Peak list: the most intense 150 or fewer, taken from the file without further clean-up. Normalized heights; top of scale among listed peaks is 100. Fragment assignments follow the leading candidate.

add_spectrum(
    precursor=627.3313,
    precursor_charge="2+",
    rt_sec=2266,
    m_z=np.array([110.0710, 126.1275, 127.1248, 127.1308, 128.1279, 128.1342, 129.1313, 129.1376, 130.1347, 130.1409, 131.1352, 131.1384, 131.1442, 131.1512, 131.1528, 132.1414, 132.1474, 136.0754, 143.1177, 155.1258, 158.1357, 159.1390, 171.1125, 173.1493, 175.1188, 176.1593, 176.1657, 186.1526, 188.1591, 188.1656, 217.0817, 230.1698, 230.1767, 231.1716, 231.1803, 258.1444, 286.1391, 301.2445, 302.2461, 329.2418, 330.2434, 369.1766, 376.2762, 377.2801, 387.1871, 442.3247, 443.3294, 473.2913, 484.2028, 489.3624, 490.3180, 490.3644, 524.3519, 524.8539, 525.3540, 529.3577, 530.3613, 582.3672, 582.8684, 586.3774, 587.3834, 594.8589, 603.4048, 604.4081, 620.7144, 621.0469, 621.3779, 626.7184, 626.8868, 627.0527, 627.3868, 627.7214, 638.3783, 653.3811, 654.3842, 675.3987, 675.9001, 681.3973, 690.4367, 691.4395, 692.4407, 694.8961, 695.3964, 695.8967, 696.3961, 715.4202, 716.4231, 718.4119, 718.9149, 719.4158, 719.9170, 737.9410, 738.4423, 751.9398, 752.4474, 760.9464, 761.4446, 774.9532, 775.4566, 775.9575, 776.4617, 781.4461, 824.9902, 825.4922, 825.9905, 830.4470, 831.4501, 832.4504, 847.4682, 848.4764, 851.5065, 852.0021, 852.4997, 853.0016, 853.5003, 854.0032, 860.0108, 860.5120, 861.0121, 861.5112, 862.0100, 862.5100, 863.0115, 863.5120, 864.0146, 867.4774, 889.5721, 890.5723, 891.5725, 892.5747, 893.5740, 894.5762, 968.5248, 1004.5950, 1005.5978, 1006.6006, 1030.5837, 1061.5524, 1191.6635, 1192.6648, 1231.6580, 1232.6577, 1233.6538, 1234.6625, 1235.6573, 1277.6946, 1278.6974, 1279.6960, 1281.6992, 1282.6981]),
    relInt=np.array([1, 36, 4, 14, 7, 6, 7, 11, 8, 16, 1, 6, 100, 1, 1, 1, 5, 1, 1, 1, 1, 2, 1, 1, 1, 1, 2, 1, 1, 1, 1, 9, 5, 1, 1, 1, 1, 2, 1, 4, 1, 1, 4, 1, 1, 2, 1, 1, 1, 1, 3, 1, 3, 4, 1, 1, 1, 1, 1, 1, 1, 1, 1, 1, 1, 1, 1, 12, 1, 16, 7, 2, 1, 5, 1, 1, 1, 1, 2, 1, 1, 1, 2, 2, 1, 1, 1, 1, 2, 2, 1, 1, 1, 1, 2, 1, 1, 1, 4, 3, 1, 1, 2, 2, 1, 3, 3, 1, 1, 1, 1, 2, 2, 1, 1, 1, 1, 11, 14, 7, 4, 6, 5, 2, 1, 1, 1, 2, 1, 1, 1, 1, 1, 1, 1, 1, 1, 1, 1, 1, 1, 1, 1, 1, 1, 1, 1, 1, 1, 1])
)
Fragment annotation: 126.1275 is tag reporter, 127.1248 is tag reporter, 127.1308 is tag reporter, 128.1279 is tag reporter, 128.1342 is tag reporter, 129.1313 is tag reporter, 129.1376 is tag reporter, 130.1347 is tag reporter, 130.1409 is tag reporter, 131.1352 is tag reporter, 131.1384 is tag reporter, 131.1442 is tag reporter, 131.1512 is tag reporter, 136.0754 is imm(Y), 230.1698 is tag ion, 231.1716 is tag ion M+1, 258.1444 is a3, 286.1391 is b3, 369.1766 is b4-H2O, 376.2762 is y1, 377.2801 is y1 M+1, 387.1871 is b4, 473.2913 is y2-NH3, 484.2028 is b5-H2O, 490.3180 is y2, 653.3811 is y3, 654.3842 is y3 M+1, 752.4474 is y4, 867.4774 is y5, 968.5248 is y6
Peptide call: DGLTDVYNK[+229.1629] (confidence 90%)
PTMs: a TMT 6/10/11-plex tag on K9; Molecular formula: C52[13C]4H89N12[15N]O19; Theoretical neutral mass: 1252.6502 Da; Mass error: -1.7 ppm; Bond coverage: 6 of 8; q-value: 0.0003; Protein's organism: Mus musculus; Measured neutral mass: 1252.648 Da; Residues whose order the peaks leave open: D1-L3

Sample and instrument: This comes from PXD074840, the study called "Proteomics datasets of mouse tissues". Species sampled: Mus musculus. Experimental condition: strain: C57BL/6N; sex: male and female mixed in TMT set. Digestion protease: trypsin. Mass spectrometer: Orbitrap Exploris 240. Fragmentation method: HCD.